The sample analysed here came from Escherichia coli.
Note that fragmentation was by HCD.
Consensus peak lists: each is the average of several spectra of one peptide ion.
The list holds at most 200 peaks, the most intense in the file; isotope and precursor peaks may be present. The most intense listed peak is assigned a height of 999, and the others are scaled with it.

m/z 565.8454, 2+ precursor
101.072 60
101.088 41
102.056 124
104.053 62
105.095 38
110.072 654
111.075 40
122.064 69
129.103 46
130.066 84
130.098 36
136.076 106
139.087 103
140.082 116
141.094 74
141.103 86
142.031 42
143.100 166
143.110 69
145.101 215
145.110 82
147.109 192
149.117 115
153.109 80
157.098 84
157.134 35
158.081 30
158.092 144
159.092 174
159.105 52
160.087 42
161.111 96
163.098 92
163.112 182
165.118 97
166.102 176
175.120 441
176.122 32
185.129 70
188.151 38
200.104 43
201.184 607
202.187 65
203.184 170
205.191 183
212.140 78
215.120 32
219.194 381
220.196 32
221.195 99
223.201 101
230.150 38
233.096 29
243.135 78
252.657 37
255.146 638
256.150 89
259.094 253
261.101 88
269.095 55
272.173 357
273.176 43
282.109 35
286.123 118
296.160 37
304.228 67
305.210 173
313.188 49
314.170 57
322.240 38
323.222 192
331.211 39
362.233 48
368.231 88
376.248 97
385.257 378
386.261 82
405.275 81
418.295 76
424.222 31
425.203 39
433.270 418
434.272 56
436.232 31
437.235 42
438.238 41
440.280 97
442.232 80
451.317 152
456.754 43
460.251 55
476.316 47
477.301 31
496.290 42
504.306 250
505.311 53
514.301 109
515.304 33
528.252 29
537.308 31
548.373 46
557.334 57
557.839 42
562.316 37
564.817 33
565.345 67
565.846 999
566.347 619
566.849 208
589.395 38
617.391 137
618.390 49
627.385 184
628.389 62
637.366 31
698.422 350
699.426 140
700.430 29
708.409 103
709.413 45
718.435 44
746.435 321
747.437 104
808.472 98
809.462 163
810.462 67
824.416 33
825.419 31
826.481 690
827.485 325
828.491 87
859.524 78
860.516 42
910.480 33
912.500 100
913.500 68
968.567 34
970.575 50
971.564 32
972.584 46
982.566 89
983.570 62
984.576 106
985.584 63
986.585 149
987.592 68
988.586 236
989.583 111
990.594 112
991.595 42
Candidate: (+304.21)-QALELPR
Certainty: 0.99
Runners-up: n/a
PTMs: an iTRAQ 8-plex tag on the N-terminus
Chemical formula: C43[13C]7H87N14[15N]O14
Backbone bonds with an ion: 6 of 6
Taxon: Escherichia coli
Residues whose order the peaks leave open: none
Fragment annotation: 101.072 = Q immonium | 102.056 = E immonium | 158.092 = y1-NH3+ | 175.120 = y1+ | 176.122 = y1+ 13C | 255.146 = y2-NH3+ | 256.150 = y2-NH3+ 13C | 272.173 = y2+ | 273.176 = y2+ 13C | 296.160 = ALE-H2O internal | 305.210 = whole tag | 314.170 = ALE internal | 368.231 = y3-NH3+ | 385.257 = y3+ | 386.261 = y3+ 13C | 405.275 = a1+ | 433.270 = b1+ | 434.272 = b1+ 13C | 476.316 = a2+ | 496.290 = y4-H2O+ | 504.306 = b2+ | 505.311 = b2+ 13C | 514.301 = y4+ | 515.304 = y4+ 13C | 557.334 = precursor-NH3++ | 557.839 = precursor-NH3++ 13C | 565.846 = precursor++ | 566.347 = precursor++ 13C | 566.849 = precursor++ 13C2 | 589.395 = a3+ | 617.391 = b3+ | 618.390 = b3+ 13C | 627.385 = y5+ | 628.389 = y5+ 13C | 698.422 = y6+ | 699.426 = y6+ 13C | 700.430 = y6+ 13C2 | 718.435 = a4+ | 746.435 = b4+ | 747.437 = b4+ 13C | 859.524 = b5+ | 860.516 = b5+ 13C